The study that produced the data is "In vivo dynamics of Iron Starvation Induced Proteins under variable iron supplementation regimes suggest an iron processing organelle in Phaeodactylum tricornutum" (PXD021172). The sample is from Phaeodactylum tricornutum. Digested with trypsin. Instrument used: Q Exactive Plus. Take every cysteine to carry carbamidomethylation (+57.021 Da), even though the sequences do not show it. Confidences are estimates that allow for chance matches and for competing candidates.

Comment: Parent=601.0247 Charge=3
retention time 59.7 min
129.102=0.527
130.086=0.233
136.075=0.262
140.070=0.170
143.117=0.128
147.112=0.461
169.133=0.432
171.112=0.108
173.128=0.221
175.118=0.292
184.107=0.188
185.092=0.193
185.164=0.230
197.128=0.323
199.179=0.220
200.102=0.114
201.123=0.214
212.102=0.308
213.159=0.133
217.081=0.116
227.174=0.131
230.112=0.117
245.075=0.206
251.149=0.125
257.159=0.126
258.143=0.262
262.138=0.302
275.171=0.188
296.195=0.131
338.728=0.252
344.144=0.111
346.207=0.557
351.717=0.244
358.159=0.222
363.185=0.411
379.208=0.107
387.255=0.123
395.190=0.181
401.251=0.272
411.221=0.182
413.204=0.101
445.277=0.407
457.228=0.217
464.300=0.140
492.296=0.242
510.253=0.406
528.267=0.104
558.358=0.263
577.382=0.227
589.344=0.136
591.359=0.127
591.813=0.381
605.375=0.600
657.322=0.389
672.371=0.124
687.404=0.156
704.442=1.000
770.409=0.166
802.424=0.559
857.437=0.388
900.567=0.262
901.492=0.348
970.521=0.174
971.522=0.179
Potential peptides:
#1 LLQHLVPVVDEIVAQK, secure
Modified residues: none; Chemical formula: C83H141N21O23; Theoretical neutral mass: 1800.0509 Da; Bond coverage: 13 of 15; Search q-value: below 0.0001; Order not shown by the fragments: Q3-H4
Explained peaks: y1-H2O 129.10; y1-NH3 130.09; y1 147.11; a2 199.18; b2 227.17; y2-H2O 257.16; y2-NH3 258.14; y2 275.17; internal-VPV 296.20; internal-VDE 344.14; y3 346.21; internal-DEI 358.16; internal-LQH 379.21; b7²⁺ 401.25; internal-PVVD 411.22; y4 445.28; internal-VDEI 457.23; a4 464.30; b4 492.30; y5 558.36; a5 577.38; b5 605.38; y6 687.40; b6 704.44; y7 802.42; b8 900.57; y8 901.49
Likely interfering peptide: QTLSLFFTDK (2+), giving b2 230.11; y2 262.14; y3 363.19; y4 510.25; y5 657.32; y6 770.41; y7 857.44; y8 970.52